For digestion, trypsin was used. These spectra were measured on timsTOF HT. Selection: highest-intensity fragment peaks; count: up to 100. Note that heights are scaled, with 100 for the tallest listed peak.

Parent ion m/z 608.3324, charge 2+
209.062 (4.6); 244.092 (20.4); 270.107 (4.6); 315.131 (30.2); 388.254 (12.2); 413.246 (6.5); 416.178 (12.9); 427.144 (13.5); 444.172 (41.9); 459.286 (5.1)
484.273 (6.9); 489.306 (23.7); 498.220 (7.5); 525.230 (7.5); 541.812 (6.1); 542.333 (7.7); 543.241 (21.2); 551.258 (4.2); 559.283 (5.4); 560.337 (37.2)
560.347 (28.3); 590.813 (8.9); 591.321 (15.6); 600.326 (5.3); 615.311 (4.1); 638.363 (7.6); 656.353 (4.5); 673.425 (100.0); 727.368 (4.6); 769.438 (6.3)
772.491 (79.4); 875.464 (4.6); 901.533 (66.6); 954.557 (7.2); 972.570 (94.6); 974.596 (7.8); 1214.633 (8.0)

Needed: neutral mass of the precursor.
The calculation (m/z − 1.00728) × 2 returns 1214.650 Da.

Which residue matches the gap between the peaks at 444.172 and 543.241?
Measured gap 99.069 versus residue mass 99.068: a match to valine (V).

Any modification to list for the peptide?
No.

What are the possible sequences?
DQAEVLATALGK, 0.99

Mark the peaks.
388.254 = y4; 489.306 = y5 +T; 560.337 = y6 +A; 673.425 = y7 +L; 772.491 = y8 +V; 901.533 = y9 +E; 972.570 = y10 +A; 244.092 = b2 +DQ; 315.131 = b3 +A; 444.172 = b4 +E; 543.241 = b5 +V; 727.368 = b7 +LA; 542.333 = y6-H2O; 954.557 = y10-H2O; 541.812 = y11-H2O²⁺; 427.144 = b4-NH3; 525.230 = b5-H2O; 416.178 = a4

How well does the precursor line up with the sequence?
Taking 608.3326 as the calculated m/z, the error equals -0.3 ppm.

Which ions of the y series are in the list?
y4, y5, y6, y7, y8, y9 and y10.

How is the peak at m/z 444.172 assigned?
The ion b4 accounts for m/z 444.172: the first 4 residues (DQAE), charge 1+.